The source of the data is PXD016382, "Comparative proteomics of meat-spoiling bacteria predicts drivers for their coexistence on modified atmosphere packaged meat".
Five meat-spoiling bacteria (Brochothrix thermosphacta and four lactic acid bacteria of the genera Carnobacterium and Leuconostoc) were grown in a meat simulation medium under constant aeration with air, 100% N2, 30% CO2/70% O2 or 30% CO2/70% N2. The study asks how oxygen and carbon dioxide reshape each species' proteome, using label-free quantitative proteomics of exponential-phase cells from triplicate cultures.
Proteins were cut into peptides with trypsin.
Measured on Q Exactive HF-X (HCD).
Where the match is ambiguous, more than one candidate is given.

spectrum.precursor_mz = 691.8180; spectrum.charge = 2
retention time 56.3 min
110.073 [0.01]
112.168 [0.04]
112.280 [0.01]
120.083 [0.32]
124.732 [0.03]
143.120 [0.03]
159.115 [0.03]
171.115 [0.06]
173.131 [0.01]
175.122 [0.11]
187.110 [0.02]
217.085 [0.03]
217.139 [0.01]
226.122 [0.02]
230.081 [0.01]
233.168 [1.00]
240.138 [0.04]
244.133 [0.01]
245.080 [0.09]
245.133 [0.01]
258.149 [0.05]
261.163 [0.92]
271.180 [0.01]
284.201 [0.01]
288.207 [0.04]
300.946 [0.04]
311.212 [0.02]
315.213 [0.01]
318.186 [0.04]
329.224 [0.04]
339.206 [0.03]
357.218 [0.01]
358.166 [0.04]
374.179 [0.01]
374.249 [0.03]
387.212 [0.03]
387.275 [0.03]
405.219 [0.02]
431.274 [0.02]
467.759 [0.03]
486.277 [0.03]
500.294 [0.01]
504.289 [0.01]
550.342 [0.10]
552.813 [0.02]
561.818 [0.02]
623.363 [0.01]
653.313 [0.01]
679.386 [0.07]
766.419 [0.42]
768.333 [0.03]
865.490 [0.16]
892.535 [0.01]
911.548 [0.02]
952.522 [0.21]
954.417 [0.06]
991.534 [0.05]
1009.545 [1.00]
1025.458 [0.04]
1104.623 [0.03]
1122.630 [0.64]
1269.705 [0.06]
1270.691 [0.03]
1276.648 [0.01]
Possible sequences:
#1 DELAWDEYWR - probable
Modifications: none | Chemical formula: C64H83N15O20 | Intensity explained: 7% | Backbone bonds with an ion: 6 of 9 | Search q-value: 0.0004 | Precursor neutral mass: 1381.621 Da | Order not shown by the fragments: D1-E2, E7-W9
Identified fragments:
175.122: y1
653.313: y4
768.333: y5
954.417: y6
1025.458: y7
245.080: b2
358.166: b3
217.085: a2
Likely interfering peptide: IFIGSVSEYVIR/2 at m/z 691.90, with b2 261.163, y2 288.207, b3 374.249, y3 387.275, b4 431.274, y4 550.342, y5 679.386, y6 766.419, y7 865.490, y8 952.522, y9 1009.545, y10 1122.630, y11 1269.705